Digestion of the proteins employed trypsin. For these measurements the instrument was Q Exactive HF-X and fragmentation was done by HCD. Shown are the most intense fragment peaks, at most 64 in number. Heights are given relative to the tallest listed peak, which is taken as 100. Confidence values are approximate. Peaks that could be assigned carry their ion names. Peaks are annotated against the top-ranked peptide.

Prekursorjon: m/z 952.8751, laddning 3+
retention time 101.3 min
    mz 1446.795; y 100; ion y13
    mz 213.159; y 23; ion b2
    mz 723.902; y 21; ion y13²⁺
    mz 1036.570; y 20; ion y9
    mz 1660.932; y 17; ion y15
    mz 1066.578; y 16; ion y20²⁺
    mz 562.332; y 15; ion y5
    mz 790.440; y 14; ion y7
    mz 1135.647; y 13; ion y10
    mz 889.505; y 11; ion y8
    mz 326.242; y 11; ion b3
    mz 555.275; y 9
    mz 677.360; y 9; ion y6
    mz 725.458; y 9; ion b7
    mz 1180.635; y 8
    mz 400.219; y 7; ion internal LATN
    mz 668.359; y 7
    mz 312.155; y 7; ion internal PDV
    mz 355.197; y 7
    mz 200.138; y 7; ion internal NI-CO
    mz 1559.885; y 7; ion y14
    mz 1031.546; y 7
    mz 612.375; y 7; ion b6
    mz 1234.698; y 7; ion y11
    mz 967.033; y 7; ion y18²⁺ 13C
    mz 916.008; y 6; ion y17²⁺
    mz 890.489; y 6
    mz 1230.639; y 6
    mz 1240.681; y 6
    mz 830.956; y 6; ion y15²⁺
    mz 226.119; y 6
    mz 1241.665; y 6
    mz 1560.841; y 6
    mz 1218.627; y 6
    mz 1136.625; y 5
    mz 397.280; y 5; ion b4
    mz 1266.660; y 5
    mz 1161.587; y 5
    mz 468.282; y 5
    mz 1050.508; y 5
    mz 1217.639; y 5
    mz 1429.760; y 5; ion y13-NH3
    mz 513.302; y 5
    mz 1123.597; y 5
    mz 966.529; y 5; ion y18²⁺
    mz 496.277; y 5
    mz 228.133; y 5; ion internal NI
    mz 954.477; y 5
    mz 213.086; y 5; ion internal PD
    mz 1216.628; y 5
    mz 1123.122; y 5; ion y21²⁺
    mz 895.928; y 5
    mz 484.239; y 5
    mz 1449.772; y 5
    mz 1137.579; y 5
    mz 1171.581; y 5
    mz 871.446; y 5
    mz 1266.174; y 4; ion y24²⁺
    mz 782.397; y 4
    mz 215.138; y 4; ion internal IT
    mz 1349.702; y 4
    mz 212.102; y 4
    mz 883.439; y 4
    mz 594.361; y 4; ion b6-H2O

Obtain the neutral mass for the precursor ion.
With 1.00728 as the proton mass, (m/z − 1.00728) × 3 = 2855.603 Da.

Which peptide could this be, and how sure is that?
IVLATNIAETGITIPDVVFVIDTGRTK, 0.99

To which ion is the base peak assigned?
What appears at m/z 1446.795 is y13, namely the last 13 residues (PDVVFVIDTGRTK), charge 1+.

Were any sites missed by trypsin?
Total missed: 1 (after R25).